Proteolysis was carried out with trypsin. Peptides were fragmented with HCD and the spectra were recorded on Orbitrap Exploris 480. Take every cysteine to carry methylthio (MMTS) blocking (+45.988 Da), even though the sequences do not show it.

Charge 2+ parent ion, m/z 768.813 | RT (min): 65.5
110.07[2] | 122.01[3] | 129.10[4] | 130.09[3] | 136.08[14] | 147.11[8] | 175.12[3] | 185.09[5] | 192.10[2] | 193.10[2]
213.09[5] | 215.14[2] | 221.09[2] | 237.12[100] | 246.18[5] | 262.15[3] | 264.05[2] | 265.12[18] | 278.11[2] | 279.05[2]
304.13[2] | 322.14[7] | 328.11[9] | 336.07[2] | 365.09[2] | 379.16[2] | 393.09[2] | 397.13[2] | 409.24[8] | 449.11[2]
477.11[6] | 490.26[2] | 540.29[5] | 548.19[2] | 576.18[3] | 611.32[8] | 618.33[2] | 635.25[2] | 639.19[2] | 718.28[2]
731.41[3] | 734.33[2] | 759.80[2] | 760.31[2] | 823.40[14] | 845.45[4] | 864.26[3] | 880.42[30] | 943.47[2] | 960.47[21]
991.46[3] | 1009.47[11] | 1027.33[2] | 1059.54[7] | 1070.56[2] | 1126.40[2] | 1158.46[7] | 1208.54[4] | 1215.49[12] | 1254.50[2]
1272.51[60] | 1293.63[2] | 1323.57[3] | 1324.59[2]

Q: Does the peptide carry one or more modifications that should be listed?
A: The answer is no.

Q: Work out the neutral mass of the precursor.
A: Applying (m/z − 1.00728) × 2 yields 1535.611 Da.

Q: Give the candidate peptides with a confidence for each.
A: TYGGCEGPDAMYVK
Probability: 0.99

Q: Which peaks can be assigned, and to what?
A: y1-H2O (129.10) | y1-NH3 (130.09) | immonium Y (136.08) | y1 (147.11) | PD-CO internal (185.09) | YG-CO internal (193.10) | PD internal (213.09) | YG internal (221.09) | a2 (237.12) | y2 (246.18) | GGC internal (264.05) | b2 (265.12) | YGG internal (278.11) | CE internal (279.05) | b3-H2O (304.13) | b3 (322.14) | GCE internal (336.07) | b4 (379.16) | GGCE internal (393.09) | y3 (409.24) | y4 (540.29) | y5 (611.32) | b6-H2O (639.19) | y13²⁺ (718.28) | prec-H2O²⁺ (759.80) | prec-H2O²⁺ iso1 (760.31) | y7 (823.40) | y8 (880.42) | y9-H2O (991.46) | y9 (1009.47) | y10 (1158.46) | y11 (1215.49) | y12-H2O (1254.50) | y12 (1272.51)

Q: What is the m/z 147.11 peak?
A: m/z 147.11 is identified as y1, representing the last residue (K), charge 1+.

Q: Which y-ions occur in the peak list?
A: y1, y2, y3, y4, y5, y7, y8, y9, y10, y11, y12 and y13.

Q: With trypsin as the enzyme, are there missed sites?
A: Missed cleavages: none.